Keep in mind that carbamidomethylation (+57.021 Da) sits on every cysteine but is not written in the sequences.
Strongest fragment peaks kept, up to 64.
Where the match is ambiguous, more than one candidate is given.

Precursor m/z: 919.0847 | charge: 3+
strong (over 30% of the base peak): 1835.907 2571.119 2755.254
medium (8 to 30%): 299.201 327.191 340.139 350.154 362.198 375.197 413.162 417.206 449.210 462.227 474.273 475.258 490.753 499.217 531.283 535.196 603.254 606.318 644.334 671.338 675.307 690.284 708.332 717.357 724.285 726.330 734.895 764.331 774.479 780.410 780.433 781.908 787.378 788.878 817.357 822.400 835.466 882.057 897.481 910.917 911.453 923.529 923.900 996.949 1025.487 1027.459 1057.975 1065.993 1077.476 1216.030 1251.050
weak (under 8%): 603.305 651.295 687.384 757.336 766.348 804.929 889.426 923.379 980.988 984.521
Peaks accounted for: 2755.254 prec, 2571.119 y23, 462.227 y4, 996.949 y18²⁺, 474.273 b5, 822.400 y7-NH3, 375.197 y3, 1025.487 y9, 726.330 y6, 910.917 y16²⁺, 708.332 y6-H2O, 1065.993 b20²⁺, 603.305 b6
Sequences that fit:
* LAAAFECATDHLSDEVADITYSNNK, 90%
Modified residues: only the fixed ones; Chemical formula: C117H179N31O44S; Monoisotopic mass: 2754.2443 Da; Error: -4.4 ppm; Share of listed intensity explained: 29%; Bonds covered: 10 of 24; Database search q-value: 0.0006; Order not fixed by the main ion series: L1-A2, A3-F5, A8-T9, D10-V16, A17-I19, N23-K25

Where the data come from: The digest was prepared with trypsin.